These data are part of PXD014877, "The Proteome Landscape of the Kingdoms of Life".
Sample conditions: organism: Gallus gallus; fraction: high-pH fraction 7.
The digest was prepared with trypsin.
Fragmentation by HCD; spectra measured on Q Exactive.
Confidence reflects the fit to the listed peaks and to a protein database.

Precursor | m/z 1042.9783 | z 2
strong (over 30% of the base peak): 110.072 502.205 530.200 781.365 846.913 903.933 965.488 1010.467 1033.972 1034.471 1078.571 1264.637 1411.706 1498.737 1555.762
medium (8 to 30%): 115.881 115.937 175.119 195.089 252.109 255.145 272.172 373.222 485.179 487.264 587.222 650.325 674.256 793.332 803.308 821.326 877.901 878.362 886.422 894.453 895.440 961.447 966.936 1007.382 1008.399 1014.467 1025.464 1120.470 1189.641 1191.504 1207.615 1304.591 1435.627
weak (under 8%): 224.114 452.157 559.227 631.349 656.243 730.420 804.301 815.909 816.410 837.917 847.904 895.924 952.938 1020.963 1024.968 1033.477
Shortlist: {"YDNHGSFGELALMYNTPR": "99%"}
Mods: none | Molecular formula: C92H133N25O29S | Precursor error: -0.1 ppm | Share of listed intensity explained: 80% | Cleavages seen: 17 of 17 | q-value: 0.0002 | Order not shown by the fragments: none
Labelled peaks:
110.072 → imm H
175.119 → y(1)
195.089 → int HG
224.114 → int NH-CO
252.109 → int NH
255.145 → y(2)-NH3
272.172 → y(2)
373.222 → y(3)
487.264 → y(4)
502.205 → a(4)
530.200 → b(4)
559.227 → a(5)
587.222 → b(5)
650.325 → y(5)
656.243 → b(6)-H2O
674.256 → b(6)
781.365 → y(6)
793.332 → a(7)
803.308 → b(7)-H2O
804.301 → b(7)-NH3
821.326 → b(7)
846.913 → y(15)++
894.453 → y(7)
903.933 → y(16)++
952.938 → y(17)-NH3++
961.447 → y(17)++
965.488 → y(8)
1007.382 → b(9)
1033.972 → parent-H2O++
1034.471 → parent-NH3++
1078.571 → y(9)
1120.470 → b(10)
1191.504 → b(11)
1207.615 → y(10)
1264.637 → y(11)
1304.591 → b(12)
1411.706 → y(12)
1435.627 → b(13)
1498.737 → y(13)
1555.762 → y(14)